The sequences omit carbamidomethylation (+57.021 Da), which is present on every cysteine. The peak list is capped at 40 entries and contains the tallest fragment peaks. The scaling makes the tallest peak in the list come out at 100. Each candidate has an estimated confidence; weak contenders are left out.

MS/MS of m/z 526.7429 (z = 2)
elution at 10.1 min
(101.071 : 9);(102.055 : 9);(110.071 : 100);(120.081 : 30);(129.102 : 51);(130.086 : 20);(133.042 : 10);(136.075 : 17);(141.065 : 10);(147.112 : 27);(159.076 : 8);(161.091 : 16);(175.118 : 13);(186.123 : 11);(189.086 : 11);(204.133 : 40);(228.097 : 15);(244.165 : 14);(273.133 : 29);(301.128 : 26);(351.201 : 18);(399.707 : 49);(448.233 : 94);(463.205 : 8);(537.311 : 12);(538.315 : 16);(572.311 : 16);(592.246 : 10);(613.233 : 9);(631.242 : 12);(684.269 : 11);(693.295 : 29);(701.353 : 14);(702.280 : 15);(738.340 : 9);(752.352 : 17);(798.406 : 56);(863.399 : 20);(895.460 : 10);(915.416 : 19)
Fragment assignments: 110.07 (immonium H) | 129.10 (y1-18) | 204.13 (y2) | 120.08 (immonium F) | 273.13 (a2) | 147.11 (y1) | 301.13 (b2) | 130.09 (y1-17) | 915.42 (y8) | 351.20 (y3) | 136.08 (immonium Y) | 752.35 (y7) | 702.28 (b6) | 631.24 (b5) | 186.12 (y2-18) | 684.27 (b6-18) | 141.07 (internal SA-18) | 613.23 (b5-18) | 102.06 (immonium E) | 159.08 (internal SA)
Leading candidate: HYENSAFGK 99%
Modifications: none
Molecular formula: C47H65N13O15
Monoisotopic mass: 1051.4723 Da
Explained intensity: 53%
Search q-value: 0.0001
Source protein: Metalloendopeptidase (LOC116290089, A0A6P8HBG8)
Position in protein: 238-246
Neutral mass: 1051.471 Da
Specificity: one end was not made by the enzyme

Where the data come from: Organism of origin: Actinia fragacea. Conditions of this sample: extract: SDT buffer protein extract, trypsin digest. Proteolysis: trypsin. The mass spectrometer used was Q Exactive HF, with HCD as the fragmentation method.